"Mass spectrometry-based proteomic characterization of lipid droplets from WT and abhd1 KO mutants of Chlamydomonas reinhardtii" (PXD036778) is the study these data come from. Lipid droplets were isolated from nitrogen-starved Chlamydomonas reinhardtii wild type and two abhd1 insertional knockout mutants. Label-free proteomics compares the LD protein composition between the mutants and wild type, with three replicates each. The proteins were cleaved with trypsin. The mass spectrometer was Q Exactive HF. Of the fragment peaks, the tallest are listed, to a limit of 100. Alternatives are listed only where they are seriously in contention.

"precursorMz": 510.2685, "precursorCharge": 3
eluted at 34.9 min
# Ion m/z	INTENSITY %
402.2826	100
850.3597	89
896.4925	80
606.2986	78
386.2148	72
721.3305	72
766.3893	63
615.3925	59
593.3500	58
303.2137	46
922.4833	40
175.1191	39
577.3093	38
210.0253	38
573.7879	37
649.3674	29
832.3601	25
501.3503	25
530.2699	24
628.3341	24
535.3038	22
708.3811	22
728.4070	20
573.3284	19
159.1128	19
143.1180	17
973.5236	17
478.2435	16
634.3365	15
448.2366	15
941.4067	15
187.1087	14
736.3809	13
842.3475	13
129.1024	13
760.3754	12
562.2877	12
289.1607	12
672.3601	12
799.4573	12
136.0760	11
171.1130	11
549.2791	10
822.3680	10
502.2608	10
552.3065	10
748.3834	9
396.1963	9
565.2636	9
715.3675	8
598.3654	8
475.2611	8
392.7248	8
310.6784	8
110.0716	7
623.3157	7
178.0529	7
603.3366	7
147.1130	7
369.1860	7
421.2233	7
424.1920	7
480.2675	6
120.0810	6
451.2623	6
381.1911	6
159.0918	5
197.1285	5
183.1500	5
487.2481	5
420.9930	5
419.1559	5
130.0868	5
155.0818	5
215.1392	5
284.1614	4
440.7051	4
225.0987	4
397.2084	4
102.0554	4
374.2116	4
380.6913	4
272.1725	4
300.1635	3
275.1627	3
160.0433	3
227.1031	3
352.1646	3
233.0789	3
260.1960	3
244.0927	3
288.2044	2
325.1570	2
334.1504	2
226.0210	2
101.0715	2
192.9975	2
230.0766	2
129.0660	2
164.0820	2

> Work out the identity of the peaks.
m/z 175.12: y1
m/z 303.21: y2
m/z 402.28: y3
m/z 501.35: y4
m/z 615.39: y5
m/z 766.39: y6
m/z 922.48: y8
m/z 530.27: y9²⁺
m/z 573.79: y10²⁺
m/z 623.32: y11²⁺
m/z 448.24: y12³⁺
m/z 715.37: y13²⁺
m/z 187.11: b2
m/z 284.16: b3
m/z 598.37: y5-NH3
m/z 159.11: a2
m/z 381.19: internal-VSHG
m/z 478.24: internal-PVSHG
m/z 577.31: internal-PVSHGV
m/z 110.07: immonium H

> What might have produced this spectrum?
1. VSPVSHGVC[Trioxidation]NVVKR, probability 0.90